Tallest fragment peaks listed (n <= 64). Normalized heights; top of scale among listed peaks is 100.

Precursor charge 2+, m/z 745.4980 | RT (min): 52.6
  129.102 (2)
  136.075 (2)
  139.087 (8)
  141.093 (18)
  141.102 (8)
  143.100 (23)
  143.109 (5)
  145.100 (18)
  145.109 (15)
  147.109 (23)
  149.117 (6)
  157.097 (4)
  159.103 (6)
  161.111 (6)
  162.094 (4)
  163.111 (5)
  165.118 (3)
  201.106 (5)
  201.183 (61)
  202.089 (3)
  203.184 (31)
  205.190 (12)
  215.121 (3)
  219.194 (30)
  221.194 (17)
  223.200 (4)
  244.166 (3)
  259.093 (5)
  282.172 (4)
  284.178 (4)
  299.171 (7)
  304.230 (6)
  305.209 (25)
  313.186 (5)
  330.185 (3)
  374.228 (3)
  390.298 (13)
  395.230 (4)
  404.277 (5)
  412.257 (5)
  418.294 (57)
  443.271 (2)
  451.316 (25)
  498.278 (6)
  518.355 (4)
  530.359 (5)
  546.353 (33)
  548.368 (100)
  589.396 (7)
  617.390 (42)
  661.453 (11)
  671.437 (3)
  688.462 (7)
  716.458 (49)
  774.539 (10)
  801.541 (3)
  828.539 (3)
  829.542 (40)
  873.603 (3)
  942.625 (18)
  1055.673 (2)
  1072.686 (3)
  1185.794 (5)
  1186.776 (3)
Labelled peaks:
- int(QAV), 299.171
- intact tag, 305.209
- a(1), 390.298
- int(QAVL), 412.257
- b(1), 418.294
- y(1), 451.316
- a(2), 518.355
- y(2)-H2O, 530.359
- b(2), 546.353
- y(2), 548.368
- a(3), 589.396
- b(3), 617.390
- y(3), 661.453
- a(4), 688.462
- b(4), 716.458
- y(4), 774.539
- a(5), 801.541
- b(5), 829.542
- y(5), 873.603
- b(6), 942.625
- y(7)-NH3, 1055.673
Putative IDs:
1. [iTRAQ8plex]-IQAVLLPK[iTRAQ8plex] - 0.99
Elemental formula: C56[13C]14H124N16[15N]2O16
Monoisotopic mass: 1488.9853 Da
Precursor error: -2.6 ppm
Cleavages seen: 7 of 7
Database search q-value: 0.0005
Peptide ends: one end was not made by the enzyme
Residues whose order the peaks leave open: none

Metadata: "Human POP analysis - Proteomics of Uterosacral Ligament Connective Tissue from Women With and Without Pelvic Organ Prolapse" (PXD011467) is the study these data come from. The biological source of the sample is Homo sapiens. The sample: material: uterosacral ligament connective tissue. Digestion of the proteins employed trypsin. The mass spectrometer was Q Exactive.